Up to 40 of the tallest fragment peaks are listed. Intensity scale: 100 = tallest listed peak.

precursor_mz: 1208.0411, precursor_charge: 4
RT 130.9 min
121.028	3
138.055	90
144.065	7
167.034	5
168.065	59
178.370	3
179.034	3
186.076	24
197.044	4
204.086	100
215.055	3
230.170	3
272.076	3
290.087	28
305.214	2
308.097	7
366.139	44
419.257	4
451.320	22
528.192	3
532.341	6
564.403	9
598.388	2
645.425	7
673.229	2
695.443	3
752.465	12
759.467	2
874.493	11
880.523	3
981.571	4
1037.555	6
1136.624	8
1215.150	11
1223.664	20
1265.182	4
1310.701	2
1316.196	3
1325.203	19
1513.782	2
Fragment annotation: no ion series assigned
Leading candidate: unassigned

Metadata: The sample is from Mus musculus. Peptides were generated by digestion with trypsin. Spectra from Orbitrap Fusion Lumos, fragmentation method HCD.